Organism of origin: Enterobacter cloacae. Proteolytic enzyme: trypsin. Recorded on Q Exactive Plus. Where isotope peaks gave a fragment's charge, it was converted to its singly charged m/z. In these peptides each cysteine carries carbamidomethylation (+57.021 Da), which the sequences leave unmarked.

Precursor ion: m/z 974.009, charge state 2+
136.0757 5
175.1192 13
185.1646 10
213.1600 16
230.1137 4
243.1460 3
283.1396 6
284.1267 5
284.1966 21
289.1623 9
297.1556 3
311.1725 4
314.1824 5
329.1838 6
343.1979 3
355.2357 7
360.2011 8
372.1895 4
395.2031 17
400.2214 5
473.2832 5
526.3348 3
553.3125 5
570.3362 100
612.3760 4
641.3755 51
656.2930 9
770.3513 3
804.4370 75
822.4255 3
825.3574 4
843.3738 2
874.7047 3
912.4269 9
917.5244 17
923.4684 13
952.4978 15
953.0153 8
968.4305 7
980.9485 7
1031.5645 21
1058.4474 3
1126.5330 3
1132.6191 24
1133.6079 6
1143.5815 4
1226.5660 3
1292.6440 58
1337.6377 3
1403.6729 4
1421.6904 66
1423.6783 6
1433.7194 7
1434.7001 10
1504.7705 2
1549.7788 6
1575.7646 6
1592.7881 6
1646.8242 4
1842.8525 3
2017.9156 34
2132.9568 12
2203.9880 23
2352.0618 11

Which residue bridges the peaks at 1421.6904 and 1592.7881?
Between the peaks lies a gap of 171.0977, matching lysine (K) with carbamylation, for which the residue mass is 171.1008.

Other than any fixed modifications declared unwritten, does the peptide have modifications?
Yes, modified as follows: carbamylation on K5.

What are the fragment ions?
570.3362 (y5); 804.4370 (y7); 1421.6904 (y12); 1292.6440 (y11); 641.3755 (y6); 1132.6191 (y10); 1031.5645 (y9); 284.1966 (b3); 917.5244 (y8); 213.1600 (b2); 175.1192 (y1); 185.1646 (a2); 289.1623 (y2); 360.2011 (y3); 355.2357 (b4); 1592.7881 (y13); 329.1838 (internal TNI); 1575.7646 (y13-NH3); 136.0757 (Y immonium); 314.1824 (internal AAK(+43.01)); 473.2832 (y4); 553.3125 (y5-NH3); 1403.6729 (y12-H2O); 311.1725 (internal TNI-H2O); 1143.5815 (b10); 372.1895 (internal AK(+43.01)E); 526.3348 (b5); 243.1460 (internal AK(+43.01))

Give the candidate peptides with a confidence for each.
VLAAK(+43.01)ECTNIYAPLANR (highly likely)

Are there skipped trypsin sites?
Zero missed sites.